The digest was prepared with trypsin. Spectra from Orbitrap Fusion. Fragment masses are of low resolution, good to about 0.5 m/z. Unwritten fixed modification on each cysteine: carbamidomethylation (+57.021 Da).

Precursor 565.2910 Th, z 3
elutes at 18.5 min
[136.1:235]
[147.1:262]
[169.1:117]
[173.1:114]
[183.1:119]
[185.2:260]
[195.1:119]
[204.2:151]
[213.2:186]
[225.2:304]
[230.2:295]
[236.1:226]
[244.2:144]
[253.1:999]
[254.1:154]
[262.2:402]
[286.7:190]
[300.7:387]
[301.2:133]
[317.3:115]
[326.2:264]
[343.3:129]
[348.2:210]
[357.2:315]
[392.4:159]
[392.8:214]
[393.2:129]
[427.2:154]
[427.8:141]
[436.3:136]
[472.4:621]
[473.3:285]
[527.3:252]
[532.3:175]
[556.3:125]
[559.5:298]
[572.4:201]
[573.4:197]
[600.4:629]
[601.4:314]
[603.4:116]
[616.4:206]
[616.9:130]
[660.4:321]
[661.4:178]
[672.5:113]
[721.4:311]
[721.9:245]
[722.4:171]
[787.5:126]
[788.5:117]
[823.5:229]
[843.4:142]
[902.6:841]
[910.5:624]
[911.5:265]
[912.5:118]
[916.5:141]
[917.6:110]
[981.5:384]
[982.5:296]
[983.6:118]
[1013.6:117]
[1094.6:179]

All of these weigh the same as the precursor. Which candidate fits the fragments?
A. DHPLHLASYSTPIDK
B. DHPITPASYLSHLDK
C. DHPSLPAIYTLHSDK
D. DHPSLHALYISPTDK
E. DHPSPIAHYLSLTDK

Candidate A. For the b and y ions, the match counts are 19 for A, 10 for B, 6 for C, 10 for D and 6 for E.

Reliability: 0.99
Peaks accounted for:
147.1	y1
262.2	y2
472.4	y4
573.4	y5
660.4	y6
823.5	y7
910.5	y8
981.5	y9
1094.6	y10
616.4	y11++
721.4	y13++
527.3	y14+++
253.1	b2
600.4	b5
300.7	b5++
357.2	b6++
392.8	b7++
436.3	b8++
244.2	y2-H2O
556.3	y5-NH3
225.2	a2
559.5	parent-H2O+++
136.1	imm. Y
601.4	b5 M+1
661.4	y6 M+1
911.5	y8 M+1
982.5	y9 M+1